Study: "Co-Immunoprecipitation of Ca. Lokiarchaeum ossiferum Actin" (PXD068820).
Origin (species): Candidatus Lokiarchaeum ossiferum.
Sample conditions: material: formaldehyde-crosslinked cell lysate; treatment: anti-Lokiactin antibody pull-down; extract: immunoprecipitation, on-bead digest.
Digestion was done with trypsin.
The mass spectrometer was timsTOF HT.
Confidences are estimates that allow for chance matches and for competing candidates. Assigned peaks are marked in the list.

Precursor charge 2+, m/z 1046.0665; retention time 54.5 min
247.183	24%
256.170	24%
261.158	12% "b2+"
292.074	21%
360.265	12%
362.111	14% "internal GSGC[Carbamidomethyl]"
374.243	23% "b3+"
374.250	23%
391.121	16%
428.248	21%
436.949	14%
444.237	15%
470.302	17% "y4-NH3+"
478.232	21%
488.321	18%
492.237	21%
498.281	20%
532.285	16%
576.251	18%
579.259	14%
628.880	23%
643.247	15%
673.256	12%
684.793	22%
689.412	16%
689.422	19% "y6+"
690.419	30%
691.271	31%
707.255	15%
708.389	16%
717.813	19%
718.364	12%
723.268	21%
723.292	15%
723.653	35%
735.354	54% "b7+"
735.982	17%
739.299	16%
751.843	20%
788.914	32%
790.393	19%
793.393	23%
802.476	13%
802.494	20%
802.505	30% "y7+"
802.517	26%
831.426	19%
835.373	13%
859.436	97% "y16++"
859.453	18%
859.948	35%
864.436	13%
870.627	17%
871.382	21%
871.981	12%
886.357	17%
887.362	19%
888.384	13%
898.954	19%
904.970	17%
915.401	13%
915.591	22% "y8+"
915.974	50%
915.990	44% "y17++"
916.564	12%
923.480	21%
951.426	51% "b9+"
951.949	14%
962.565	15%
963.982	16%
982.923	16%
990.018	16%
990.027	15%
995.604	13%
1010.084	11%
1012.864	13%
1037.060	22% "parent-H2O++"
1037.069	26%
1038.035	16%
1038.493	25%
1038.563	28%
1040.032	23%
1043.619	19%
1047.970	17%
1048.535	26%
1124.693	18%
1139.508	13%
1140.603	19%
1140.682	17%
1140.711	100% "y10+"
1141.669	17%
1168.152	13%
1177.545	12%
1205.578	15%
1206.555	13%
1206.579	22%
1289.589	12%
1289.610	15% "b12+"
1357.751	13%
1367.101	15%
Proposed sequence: IFIGSGC[Carbamidomethyl]SEPQILTTQLVK [fairly confident, 90%]
Modifications: carbamidomethylation on C7
Formula: C93H155N23O29S
Calculated mass: 2090.1082 Da
Precursor mass error: +4.9 ppm
Bonds covered: 7 of 18
Protein: Butyrate:acetyl-CoA coenzyme A-transferase (NEF87_002049, A0ABY6HTJ0)
Location: 36-54
Taxon: Candidatus Lokiarchaeum
Residues the ladder does not order: I1-F2, G4-C7, S8-E9, P10-Q11, T14-K19